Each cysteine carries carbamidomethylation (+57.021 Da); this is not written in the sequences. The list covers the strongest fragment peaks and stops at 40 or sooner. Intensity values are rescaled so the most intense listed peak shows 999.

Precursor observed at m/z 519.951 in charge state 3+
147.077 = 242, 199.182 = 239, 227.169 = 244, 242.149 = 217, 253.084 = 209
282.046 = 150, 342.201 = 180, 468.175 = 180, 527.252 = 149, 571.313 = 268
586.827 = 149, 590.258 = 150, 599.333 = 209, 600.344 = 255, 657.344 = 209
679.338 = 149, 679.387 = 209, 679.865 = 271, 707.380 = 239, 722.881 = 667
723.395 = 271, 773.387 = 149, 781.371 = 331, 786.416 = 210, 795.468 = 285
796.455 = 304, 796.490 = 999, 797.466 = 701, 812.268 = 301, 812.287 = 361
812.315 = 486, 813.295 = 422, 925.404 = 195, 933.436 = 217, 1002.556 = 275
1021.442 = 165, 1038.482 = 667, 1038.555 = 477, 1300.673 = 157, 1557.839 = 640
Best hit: ISGQGLPYVKEPNR 60% or none of these 40%
Peak annotations:
  586.827 b11(2+)
  722.881 y13(2+)
  1002.556 y8
  1557.839 p

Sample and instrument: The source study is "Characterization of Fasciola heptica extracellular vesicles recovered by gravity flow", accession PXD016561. The sample was prepared from Fasciola hepatica. Recorded for this sample: material: extracellular vesicles from excretory-secretory products; time: adult stage, 5 h culture; extract: gravity flow dialysis isolation. Enzyme: trypsin.